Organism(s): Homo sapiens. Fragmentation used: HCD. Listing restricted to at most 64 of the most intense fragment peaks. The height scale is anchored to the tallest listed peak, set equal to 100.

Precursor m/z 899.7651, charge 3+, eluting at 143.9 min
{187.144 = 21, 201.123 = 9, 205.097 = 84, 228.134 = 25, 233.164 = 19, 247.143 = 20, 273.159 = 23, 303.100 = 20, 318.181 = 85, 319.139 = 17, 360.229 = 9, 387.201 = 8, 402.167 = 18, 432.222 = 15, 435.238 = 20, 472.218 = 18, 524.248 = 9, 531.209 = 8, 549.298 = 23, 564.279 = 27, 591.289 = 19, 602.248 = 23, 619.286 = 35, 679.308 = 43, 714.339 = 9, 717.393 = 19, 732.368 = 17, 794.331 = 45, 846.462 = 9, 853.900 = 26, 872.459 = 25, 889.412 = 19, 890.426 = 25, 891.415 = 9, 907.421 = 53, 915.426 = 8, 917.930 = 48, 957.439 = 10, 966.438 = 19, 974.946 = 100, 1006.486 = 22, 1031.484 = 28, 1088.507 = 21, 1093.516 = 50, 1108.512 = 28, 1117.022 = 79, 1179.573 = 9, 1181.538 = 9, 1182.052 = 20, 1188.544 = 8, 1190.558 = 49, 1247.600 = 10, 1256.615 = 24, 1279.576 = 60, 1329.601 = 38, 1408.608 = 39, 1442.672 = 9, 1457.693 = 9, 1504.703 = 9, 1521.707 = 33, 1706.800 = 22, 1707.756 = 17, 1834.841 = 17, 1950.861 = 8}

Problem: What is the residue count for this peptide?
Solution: A total of 25 residues.

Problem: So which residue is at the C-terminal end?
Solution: Lysine (K)

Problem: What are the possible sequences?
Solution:
  GFLFGNINGAGQLEGESVLDDEC[Carbamidomethyl]KK (confidence 99%)

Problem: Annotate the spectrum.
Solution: 205.097 is b2, 228.134 is int NI, 318.181 is b3, 319.139 is int FGN, 432.222 is int LFGN, 435.238 is y3, 564.279 is y4, 619.286 is b6-NH3, 679.308 is y5, 732.368 is b7-NH3, 794.331 is y6, 853.900 is y15++, 889.412 is y16++, 907.421 is y7, 917.930 is y17++, 966.438 is y18-NH3++, 974.946 is y18++, 1006.486 is y8, 1031.484 is y19++, 1088.507 is y20++, 1093.516 is y9, 1108.512 is y21-NH3++, 1117.022 is y21++, 1181.538 is y22-H2O++, 1182.052 is y22-NH3++, 1190.558 is y22++, 1279.576 is y11, 1408.608 is y12, 1457.693 is b15-H2O, 1504.703 is y13-NH3, 1521.707 is y13, 1706.800 is y15, 1834.841 is y17

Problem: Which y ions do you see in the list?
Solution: y3, y4, y5, y6, y7, y8, y9, y11, y12, y13, y15, y16, y17, y18, y19, y20, y21 and y22.

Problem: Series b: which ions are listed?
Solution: b2 and b3.

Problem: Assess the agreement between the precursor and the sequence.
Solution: Taking 899.7657 as the calculated m/z, the error equals -0.6 ppm.

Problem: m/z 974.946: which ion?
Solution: m/z 974.946 is due to y18++, that is, the last 18 residues (NGAGQLEGESVLDDECKK), charge 2+.